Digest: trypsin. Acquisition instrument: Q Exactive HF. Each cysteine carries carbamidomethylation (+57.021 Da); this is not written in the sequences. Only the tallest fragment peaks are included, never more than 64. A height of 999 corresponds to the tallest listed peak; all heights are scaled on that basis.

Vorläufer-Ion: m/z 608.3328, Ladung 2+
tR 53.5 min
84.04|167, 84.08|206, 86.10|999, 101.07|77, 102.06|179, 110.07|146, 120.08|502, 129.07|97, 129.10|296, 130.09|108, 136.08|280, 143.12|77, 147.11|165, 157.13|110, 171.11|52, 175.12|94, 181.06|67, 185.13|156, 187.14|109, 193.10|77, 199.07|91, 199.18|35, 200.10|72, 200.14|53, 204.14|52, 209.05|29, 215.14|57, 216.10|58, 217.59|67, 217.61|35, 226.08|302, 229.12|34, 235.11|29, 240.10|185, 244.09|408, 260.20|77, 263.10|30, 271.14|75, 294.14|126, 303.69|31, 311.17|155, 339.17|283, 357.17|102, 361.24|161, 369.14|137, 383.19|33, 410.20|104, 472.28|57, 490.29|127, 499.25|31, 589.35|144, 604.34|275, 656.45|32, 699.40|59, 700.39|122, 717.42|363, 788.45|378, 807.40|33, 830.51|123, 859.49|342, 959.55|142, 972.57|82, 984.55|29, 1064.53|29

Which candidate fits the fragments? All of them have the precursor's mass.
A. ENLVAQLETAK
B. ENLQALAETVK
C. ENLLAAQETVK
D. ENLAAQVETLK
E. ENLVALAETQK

D
Matched b and y ion counts: 5 for A, 5 for B, 6 for C, 12 for D and 5 for E.

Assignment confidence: very strong
Assigned peaks: y1 at 147.11 | y2 at 260.20 | y3 at 361.24 | y4 at 490.29 | y5 at 589.35 | y6 at 717.42 | y7 at 788.45 | y8 at 859.49 | y9 at 972.57 | b2 at 244.09 | b3 at 357.17 | b5 at 499.25 | y1-H2O at 129.10 | y1-NH3 at 130.09 | y4-H2O at 472.28 | y6-H2O at 699.40 | y6-NH3 at 700.39 | b2-H2O at 226.08 | b3-H2O at 339.17 | b4-H2O at 410.20 | a1 at 102.06 | a2 at 216.10 | internal-LA-CO at 157.13 | internal-LA at 185.13 | internal-TL-CO at 187.14 | internal-AQ at 200.10 | internal-TL at 215.14 | internal-VE at 229.12 | internal-AAQ at 271.14 | imm. E-H2O at 84.04 | imm. K-NH3 at 84.08 | imm. L/I at 86.10 | imm. Q at 101.07